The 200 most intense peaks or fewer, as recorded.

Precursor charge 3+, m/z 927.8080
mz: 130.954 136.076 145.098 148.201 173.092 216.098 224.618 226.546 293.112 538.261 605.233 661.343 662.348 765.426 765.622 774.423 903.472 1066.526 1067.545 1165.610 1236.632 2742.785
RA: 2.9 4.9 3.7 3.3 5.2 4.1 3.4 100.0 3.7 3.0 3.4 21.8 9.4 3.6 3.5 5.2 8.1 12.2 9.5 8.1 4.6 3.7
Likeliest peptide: TNSGTLVINDTTSQLAVYELPFGGQR, high, 90%
Modifications: none
Theoretical neutral mass: 2780.3981 Da
Share of listed intensity explained: 34%
Bonds covered: 7 of 25
Annotated peaks:
imm(Y)	136.076
b2	216.098
y6	661.343
y6 M+1	662.348
y7	774.423
y8	903.472
y9	1066.526
y10	1165.610
y11	1236.632

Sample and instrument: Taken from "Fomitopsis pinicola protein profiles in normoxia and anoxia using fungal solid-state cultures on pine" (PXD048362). Sample source (organism): Fomitopsis pinicola. Protease: trypsin. The mass spectrometer used for acquisition was Orbitrap Exploris 480.